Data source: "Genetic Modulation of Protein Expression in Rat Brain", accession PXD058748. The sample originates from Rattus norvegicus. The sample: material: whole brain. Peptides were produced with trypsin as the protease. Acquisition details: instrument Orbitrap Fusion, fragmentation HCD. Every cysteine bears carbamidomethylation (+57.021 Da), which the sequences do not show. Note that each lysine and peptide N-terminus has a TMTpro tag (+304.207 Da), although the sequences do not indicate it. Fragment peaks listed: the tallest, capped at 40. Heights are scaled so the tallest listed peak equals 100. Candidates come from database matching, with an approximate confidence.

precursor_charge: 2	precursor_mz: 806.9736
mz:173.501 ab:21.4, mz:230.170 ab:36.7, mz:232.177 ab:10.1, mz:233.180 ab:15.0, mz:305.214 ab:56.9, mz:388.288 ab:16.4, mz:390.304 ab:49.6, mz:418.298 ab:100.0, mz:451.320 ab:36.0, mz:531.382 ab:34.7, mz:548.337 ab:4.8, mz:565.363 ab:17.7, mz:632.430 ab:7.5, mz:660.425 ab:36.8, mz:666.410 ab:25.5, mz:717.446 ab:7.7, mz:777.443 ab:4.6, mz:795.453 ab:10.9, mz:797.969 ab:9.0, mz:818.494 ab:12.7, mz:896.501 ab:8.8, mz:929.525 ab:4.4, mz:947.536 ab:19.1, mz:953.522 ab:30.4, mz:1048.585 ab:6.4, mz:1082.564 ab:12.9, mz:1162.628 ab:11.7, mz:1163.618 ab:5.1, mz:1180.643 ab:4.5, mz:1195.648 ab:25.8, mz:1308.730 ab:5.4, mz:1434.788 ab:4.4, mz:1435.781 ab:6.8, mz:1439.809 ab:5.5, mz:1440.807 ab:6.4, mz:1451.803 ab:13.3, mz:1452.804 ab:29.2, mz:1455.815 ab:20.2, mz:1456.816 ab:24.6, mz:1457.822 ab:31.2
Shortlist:
- ILEGTETNK	very strong, 99%
Modified residues: only the fixed ones
Molecular formula: C58[13C]14H123N13[15N]4O23
Monoisotopic mass: 1611.9329 Da
Explained intensity: 68%
Bond coverage: 8 of 8
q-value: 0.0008
From protein: Mitochondrial ribosomal protein S22 (Mrps22, Q0D2L2)
Position in protein: 146-154
Taxon: Rattus norvegicus
Observed mass: 1611.933 Da
Ions assigned: 451.32 (y1), 565.36 (y2), 666.41 (y3), 795.45 (y4), 896.50 (y5), 953.52 (y6), 1082.56 (y7), 1195.65 (y8), 418.30 (b1), 531.38 (b2), 660.43 (b3), 717.45 (b4), 818.49 (b5), 947.54 (b6), 1048.59 (b7), 1162.63 (b8), 548.34 (y2-NH3), 777.44 (y4-H2O), 929.53 (b6-H2O), 390.30 (a1), 632.43 (a3), 797.97 (parent-H2O(2+)), 305.21 (cleaved tag)